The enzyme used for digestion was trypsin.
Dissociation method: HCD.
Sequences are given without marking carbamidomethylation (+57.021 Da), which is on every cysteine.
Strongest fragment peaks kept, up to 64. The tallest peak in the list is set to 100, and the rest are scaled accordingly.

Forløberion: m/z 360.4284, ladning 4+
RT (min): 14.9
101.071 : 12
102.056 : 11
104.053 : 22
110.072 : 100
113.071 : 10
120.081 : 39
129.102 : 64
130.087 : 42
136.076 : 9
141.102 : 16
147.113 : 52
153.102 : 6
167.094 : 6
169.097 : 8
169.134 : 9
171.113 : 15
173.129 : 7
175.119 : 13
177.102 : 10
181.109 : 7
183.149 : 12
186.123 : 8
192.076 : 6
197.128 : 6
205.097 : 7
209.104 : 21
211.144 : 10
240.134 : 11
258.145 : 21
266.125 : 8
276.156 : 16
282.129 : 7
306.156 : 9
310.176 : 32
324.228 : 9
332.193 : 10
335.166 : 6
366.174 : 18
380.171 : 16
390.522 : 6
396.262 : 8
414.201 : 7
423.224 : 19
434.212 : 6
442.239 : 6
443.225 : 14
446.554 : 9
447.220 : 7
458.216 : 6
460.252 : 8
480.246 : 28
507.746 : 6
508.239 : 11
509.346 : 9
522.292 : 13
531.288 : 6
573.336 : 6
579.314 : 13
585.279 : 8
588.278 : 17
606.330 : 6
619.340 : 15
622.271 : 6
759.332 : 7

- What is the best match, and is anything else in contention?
  TPAHQMGHVGFEK
Certainty: 0.99

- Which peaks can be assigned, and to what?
  - Q immonium, 101.07
- E immonium, 102.06
- M immonium, 104.05
- H immonium, 110.07
- F immonium, 120.08
- y1-18, 129.10
- y1-17, 130.09
- int. PA-28, 141.10
- y1, 147.11
- int. PA, 169.10
- a2, 171.11
- int. GF-28, 177.10
- int. AH-28, 181.11
- int. GF, 205.10
- int. AH, 209.10
- y2-18, 258.15
- int. HQ, 266.13
- y2, 276.16
- int. PAH, 306.16
- y12(4+), 335.17
- y10(3+), 390.52
- y11(3+), 414.20
- y3, 423.22
- int. PAHQ, 434.21
- y12(3+), 446.55
- y4, 480.25
- y9-18(2+), 507.75
- y9-17(2+), 508.24
- y5, 579.31
- y10(2+), 585.28